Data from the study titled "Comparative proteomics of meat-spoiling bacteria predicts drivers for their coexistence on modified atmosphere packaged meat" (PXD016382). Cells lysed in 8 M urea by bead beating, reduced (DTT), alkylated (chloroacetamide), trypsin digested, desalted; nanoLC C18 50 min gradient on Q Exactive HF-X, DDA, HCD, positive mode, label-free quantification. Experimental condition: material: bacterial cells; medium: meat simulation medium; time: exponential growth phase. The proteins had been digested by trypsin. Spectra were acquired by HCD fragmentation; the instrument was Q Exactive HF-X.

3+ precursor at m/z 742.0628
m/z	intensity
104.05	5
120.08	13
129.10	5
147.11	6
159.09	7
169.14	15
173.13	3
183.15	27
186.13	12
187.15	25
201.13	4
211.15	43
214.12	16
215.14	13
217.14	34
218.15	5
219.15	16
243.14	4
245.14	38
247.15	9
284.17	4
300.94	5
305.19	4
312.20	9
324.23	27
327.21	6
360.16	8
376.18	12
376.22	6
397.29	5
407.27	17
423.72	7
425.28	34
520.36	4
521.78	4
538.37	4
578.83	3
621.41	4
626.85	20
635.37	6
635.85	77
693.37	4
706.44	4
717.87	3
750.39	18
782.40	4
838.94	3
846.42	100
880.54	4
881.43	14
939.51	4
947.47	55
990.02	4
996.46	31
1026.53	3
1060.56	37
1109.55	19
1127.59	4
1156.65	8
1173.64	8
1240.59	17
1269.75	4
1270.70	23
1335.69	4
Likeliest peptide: VFTSLLEVDGDGDAVLNGFKK, probability 90%
Theoretical neutral mass: 2223.1423 Da; Mass error: +10.9 ppm; Explained intensity: 7%; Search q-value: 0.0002; Residues the ladder does not order: V1-F2, T3-L5, V8-V15, L16-K20
Assigned peaks:
- Imm-F, 120.08
- y1-H2O, 129.10
- y1, 147.11
- a2, 219.15
- b2, 247.15
- y6, 706.44
- y14++, 717.87
- y15++, 782.40
- y16++, 838.94
Likely co-fragmented peptide: LMMLDMGSMVAGTK, 2+, precursor 742.86. Ions: b2 245.14, y3 305.19, b3 376.18, y4 376.22, y7 693.37, y8 750.39, y10 996.46, y11 1109.55, y12 1240.59